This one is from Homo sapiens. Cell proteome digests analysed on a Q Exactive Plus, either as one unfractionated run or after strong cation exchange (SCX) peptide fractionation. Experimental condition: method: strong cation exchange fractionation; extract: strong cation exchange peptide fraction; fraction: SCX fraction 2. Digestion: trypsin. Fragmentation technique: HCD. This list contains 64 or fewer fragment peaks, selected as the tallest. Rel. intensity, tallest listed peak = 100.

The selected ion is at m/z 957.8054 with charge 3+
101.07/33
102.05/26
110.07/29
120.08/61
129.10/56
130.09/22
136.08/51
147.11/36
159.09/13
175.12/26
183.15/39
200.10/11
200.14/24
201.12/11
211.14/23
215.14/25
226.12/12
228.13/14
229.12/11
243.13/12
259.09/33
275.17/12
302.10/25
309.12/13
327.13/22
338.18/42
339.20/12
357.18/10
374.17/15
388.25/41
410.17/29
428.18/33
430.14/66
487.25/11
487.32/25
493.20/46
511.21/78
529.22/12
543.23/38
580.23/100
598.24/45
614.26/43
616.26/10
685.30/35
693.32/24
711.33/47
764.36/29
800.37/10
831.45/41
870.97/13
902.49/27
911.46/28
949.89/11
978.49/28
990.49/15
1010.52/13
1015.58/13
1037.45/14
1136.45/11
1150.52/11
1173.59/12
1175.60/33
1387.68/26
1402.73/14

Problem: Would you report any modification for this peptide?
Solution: Yes, it bears cyclisation to pyroglutamate on the N-terminus and carbamidomethylation on C17.

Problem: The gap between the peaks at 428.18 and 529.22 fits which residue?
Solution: The gap comes to 101.04. The residue that fits is threonine (T), residue mass 101.05.

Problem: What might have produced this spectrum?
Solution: (-17.03)-QSQTTSIASEDPLQNLC(+57.02)LASQEVLQK (confidence 0.99)

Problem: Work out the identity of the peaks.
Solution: {"147.11": "y1 +K", "275.17": "y2 +Q", "388.25": "y3 +L", "487.32": "y4 +V", "831.45": "y7 +SQE", "902.49": "y8 +A", "1015.58": "y9 +L", "1175.60": "y10 +C(+57.02)", "1402.73": "y12 +NL", "870.97": "y15^2 +PLQ", "327.13": "b3 +(-17.03)-QSQ", "428.18": "b4 +T", "529.22": "b5 +T", "616.26": "b6 +S", "800.37": "b8 +IA", "129.10": "y1-H2O", "130.09": "y1-NH3", "309.12": "b3-H2O", "410.17": "b4-H2O", "511.21": "b5-H2O", "598.24": "b6-H2O", "711.33": "b7-H2O", "339.20": "int(PLQ)", "357.18": "int(QEV)", "101.07": "Q immonium", "102.05": "E immonium"}